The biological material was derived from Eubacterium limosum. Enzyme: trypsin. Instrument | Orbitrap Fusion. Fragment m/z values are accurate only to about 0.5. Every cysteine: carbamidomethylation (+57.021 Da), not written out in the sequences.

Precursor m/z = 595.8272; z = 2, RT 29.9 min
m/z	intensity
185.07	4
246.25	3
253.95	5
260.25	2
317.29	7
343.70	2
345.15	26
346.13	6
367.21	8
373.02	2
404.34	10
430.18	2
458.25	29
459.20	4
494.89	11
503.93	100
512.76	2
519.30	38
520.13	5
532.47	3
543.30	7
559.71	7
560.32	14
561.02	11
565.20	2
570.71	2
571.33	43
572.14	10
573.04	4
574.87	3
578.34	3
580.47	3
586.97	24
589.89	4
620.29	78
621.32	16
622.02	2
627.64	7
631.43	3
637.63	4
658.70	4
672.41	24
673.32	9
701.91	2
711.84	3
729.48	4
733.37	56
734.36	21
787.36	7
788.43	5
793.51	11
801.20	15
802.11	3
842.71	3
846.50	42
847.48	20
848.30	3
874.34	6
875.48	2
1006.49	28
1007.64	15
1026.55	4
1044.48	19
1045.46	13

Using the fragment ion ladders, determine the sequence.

Precursor (2+) at m/z 595.8272: neutral mass 1189.640 Da.

Take water plus a proton (19.018) as the start and read the y series from the C-terminus:
y(n) 404.34: +385.32 = a gap of unknown composition
y(n) 519.30: +114.96 = D
y(n) 620.29: +100.99 = T
y(n) 733.37: +113.08 = L/I
y(n) 846.50: +113.13 = L/I
y(n) 1006.49: +159.99 = C(+57.02)
Between the last y ion and the whole peptide (MH+): 184.16 = a gap consistent with A + L/I, or P + S

The b ions, taken from the N-terminus, build up from a proton (1.007):
b2 185.07: +184.06 = a gap consistent with A + L/I, or P + S
b3 345.15: +160.08 = C(+57.02)
b4 458.25: +113.10 = L/I
b5 571.33: +113.08 = L/I
b6 672.41: +101.08 = T
b7 787.36: +114.95 = D
b8 874.34: +86.98 = S
b10 1044.48: +170.14 = a gap consistent with A + V, or G + L/I
Interval from the last b ion to the full peptide (MH+ less H2O): 128.16 = K/Q

Sequence with mass gaps: [184.06]CLLTDS[170.14](K/Q). I and L are not distinguished.

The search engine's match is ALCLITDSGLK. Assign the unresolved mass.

AL weighs 184.121, for the gap of 184.06.
GL weighs 170.106, for the gap of 170.14.
The whole peptide comes to 1189.638 Da, against 1189.640 measured.

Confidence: confident, 99%
Fragment annotation: 404.34 [y4] | 519.30 [y5] | 620.29 [y6] | 733.37 [y7] | 367.21 [y7^2+] | 846.50 [y8] | 1006.49 [y9] | 503.93 [y9^2+] | 560.32 [y10^2+] | 185.07 [b2] | 345.15 [b3] | 458.25 [b4] | 571.33 [b5] | 672.41 [b6] | 787.36 [b7] | 874.34 [b8] | 1044.48 [b10] | 494.89 [y9-H2O^2+] | 1026.55 [b10-H2O] | 430.18 [a4] | 543.30 [a5] | 586.97 [precursor-H2O^2+] | 459.20 [b4 isotope] | 520.13 [y5 isotope] | 572.14 [b5 isotope] | 621.32 [y6 isotope] | 673.32 [b6 isotope] | 734.36 [y7 isotope] | 847.48 [y8 isotope] | 875.48 [b8 isotope] | 1007.64 [y9 isotope] | 1045.46 [b10 isotope]